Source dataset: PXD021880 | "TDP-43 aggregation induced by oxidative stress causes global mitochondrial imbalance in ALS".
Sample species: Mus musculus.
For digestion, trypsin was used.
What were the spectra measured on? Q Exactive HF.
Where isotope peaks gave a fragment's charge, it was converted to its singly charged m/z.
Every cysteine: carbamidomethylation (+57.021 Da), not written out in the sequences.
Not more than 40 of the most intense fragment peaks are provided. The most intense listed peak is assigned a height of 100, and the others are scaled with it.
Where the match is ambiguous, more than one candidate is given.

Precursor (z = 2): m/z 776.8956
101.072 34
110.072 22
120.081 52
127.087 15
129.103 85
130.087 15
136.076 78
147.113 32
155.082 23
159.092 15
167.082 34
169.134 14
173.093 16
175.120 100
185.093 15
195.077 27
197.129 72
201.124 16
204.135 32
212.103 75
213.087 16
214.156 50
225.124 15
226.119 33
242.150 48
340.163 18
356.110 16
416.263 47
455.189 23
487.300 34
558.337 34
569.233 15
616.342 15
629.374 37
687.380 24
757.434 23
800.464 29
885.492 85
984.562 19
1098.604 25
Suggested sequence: (fo)-SPNQNVQQAAAGALR
Probability: 75%
Close rivals: S(fo)PNQNVQQAAAGALR - 10%; anything else - 15%
Taxon: Mus musculus; Observed mass: 1551.777 Da
Fragment annotation (top candidate): 101.07: imm(Q), 175.12: y1, 185.09: a2, 195.08: b2-H2O, 213.09: b2, 242.15: int. GAL, 340.16: int. PNQ, 416.26: y4, 455.19: b4, 487.30: y5, 558.34: y6, 569.23: b5, 629.37: y7, 757.43: y8, 885.49: y9, 984.56: y10, 1098.60: y11